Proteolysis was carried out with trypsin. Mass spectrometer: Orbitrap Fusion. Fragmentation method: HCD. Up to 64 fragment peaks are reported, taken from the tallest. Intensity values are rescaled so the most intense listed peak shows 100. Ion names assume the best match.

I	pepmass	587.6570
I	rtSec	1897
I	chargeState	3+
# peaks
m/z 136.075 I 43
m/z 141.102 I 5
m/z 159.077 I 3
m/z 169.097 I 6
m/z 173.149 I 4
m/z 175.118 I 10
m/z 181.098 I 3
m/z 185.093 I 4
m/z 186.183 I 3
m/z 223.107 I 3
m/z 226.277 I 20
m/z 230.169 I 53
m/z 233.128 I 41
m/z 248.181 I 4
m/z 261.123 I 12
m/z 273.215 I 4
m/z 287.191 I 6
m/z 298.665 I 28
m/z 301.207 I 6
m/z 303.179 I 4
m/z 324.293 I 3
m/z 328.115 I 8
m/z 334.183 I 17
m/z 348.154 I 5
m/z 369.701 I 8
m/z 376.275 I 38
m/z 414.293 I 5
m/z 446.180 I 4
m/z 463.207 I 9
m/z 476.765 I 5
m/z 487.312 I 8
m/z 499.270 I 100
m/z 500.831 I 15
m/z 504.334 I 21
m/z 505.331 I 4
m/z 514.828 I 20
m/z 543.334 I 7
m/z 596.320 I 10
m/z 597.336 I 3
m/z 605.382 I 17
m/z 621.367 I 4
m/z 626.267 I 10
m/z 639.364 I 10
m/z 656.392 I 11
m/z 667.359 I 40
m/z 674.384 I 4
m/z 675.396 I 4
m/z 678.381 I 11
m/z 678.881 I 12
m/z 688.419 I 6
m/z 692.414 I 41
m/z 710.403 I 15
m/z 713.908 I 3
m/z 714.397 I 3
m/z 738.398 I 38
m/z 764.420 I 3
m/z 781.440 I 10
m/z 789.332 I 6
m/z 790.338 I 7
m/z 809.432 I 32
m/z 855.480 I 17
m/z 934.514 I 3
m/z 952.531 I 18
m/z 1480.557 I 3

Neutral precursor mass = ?
Neutral mass: 1759.949 Da; formula: (m/z − 1.00728) × 3.

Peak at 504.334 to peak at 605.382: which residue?
Taking the difference yields 101.048, in agreement with threonine (T), residue mass 101.048.

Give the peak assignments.
Imm-Y 136.075 | int. PA-CO 141.102 | int. PA 169.097 | intact tag 230.169 | int. PY-CO 233.128 | int. PY 261.123 | b1 287.191 | int. PYS 348.154 | y1 376.275 | y6^2 476.765 | y2-NH3 487.312 | b3 499.270 | y2 504.334 | b4 596.320 | y3 605.382 | a5 639.364 | b5 667.359 | y4 692.414 | a6 710.403 | b6 738.398 | a7 781.440 | b7 809.432 | y5 855.480 | y6-H2O 934.514 | y6 952.531

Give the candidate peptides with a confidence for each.
* [+229.1629]-GPDPAAAPYSTQK[+229.1629] (0.99)

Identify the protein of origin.
Protein ITPRID2 (ITPRID2, P28290), residues 935 to 947.

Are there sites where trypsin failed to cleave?
No site was missed.

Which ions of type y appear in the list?
y1, y2, y3, y4, y5 and y6.